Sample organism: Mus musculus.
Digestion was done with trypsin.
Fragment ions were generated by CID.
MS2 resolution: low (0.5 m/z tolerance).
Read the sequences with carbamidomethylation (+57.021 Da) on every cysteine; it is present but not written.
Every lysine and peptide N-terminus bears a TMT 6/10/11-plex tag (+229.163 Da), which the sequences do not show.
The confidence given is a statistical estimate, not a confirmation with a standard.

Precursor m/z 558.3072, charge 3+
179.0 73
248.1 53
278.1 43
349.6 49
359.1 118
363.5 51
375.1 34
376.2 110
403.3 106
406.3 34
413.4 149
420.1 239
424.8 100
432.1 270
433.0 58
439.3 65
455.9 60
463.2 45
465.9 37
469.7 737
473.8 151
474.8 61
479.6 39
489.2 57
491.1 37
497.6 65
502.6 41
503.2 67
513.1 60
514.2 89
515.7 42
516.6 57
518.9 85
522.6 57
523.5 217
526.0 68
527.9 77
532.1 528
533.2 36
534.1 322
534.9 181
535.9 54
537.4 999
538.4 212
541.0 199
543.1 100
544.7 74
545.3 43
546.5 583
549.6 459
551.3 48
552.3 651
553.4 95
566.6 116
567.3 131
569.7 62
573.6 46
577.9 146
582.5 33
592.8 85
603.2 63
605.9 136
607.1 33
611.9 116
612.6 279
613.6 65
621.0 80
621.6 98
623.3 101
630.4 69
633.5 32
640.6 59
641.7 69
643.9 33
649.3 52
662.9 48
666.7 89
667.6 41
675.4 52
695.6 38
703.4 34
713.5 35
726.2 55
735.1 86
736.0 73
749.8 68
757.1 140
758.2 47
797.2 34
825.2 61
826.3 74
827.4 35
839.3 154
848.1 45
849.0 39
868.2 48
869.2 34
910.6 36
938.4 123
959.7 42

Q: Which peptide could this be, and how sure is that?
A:
1. QTLGPVLESSGEAR (prob. 99%)

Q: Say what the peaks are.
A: 469.7: b7²⁺, 552.3: p-H2O³⁺, 534.1: b8²⁺, 432.1: y4, 577.9: b9²⁺, 605.9: y6, 938.4: b7, 359.1: y7-H2O²⁺, 424.8: y8²⁺, 621.6: b10²⁺, 735.1: y7, 518.9: y5, 825.2: b6, 433.0: y4+i, 726.2: b5, 375.1: y3, 607.1: y6+i

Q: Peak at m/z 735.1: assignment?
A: The identity of the m/z 735.1 peak is y7: the last 7 residues (ESSGEAR), charge 1+.

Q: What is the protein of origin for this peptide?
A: Oxysterol-binding protein-related protein 3 (Osbpl3, Q9DBS9), residues 464 to 477 (shared; other genes: 1).

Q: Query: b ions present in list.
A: b5, b6, b7, b8, b9 and b10.

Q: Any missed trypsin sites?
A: No missed sites.